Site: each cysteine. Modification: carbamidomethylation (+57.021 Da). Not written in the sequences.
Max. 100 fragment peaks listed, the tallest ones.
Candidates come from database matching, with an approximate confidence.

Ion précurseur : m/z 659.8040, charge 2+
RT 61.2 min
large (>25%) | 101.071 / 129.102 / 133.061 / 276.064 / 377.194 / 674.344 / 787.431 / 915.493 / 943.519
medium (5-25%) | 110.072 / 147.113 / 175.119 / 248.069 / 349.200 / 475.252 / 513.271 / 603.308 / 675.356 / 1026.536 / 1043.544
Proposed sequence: DCQGALAQAEQK
Reliability: 99%
Mass error: -3.7 ppm
Explained intensity: 59%
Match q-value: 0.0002
Protein's organism: Pseudomonas putida
Observed mass: 1317.593 Da
Residues whose order the peaks leave open: D1-C2, G4-A5, A9-Q11
Marked peaks:
* 101.07 = imm. Q
* 129.10 = y1-18
* 147.11 = y1
* 248.07 = a2
* 276.06 = b2
* 475.25 = y4
* 513.27 = y10-18(2+)
* 603.31 = y5
* 674.34 = y6
* 787.43 = y7
* 915.49 = y9
* 1043.54 = y10

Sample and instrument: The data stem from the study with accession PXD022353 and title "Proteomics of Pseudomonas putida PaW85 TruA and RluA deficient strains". The specimen is from Pseudomonas putida KT2440. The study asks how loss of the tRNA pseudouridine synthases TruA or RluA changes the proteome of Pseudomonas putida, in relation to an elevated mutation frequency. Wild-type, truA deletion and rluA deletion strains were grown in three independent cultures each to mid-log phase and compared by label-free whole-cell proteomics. Conditions of this sample: strain: PaW85 (KT2440 isogenic); material: whole cells; genotype: truA deletion; medium: M9 glucose + casamino acids; time: mid-log phase. Protease: trypsin. MS used: LTQ Orbitrap XL.